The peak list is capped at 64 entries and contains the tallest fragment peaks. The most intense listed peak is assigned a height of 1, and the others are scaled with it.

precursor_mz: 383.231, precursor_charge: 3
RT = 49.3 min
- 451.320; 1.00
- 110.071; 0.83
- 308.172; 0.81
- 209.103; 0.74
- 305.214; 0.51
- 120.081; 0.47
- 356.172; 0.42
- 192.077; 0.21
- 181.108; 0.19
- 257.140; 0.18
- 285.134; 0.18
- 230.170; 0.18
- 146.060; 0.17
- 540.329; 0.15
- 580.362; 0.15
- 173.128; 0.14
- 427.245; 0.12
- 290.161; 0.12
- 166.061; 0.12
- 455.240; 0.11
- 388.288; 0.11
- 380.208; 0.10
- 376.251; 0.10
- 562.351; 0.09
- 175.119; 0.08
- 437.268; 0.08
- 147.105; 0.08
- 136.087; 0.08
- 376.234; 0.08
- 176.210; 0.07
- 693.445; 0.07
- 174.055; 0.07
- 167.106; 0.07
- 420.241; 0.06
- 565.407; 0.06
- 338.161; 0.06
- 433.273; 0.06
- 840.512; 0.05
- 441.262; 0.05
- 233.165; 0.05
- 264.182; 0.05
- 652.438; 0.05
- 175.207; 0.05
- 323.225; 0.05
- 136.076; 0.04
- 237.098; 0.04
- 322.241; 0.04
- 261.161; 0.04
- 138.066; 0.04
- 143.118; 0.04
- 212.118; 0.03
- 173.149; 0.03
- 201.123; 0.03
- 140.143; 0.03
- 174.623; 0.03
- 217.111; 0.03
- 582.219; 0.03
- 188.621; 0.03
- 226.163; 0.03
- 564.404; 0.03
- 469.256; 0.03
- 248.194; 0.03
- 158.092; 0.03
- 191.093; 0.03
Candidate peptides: {"VAHFLEK(tmtpro)": 0.90}
Modifications: a TMTpro tag on K7
Monoisotopic mass: 1146.6722 Da
Explained intensity: 68%
Protein: Coatomer subunit beta' (Copb2, O55029)
Protein positions: 621-627
Protein's organism: Mus musculus
Marked peaks: 451.320 is y1; 226.163 is y1++; 580.362 is y2; 693.445 is y3; 840.512 is y4; 308.172 is b3; 455.240 is b4; 562.351 is y2-H2O; 290.161 is b3-H2O; 143.118 is a2; 427.245 is a4; 181.108 is int. AH-CO; 209.103 is int. AH; 233.165 is int. FL-CO; 257.140 is int. HF-CO; 261.161 is int. FL; 285.134 is int. HF; 356.172 is int. AHF; 469.256 is int. AHFL; 110.071 is immonium H; 120.081 is immonium F; 305.214 is intact tag

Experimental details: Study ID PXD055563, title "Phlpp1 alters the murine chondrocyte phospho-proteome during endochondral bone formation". This sample is of Mus musculus origin. The sample: material: chondrocytes; extract: total protein (unenriched); fraction: 08. The proteins had been digested by trypsin. Recorded on Orbitrap Fusion Lumos.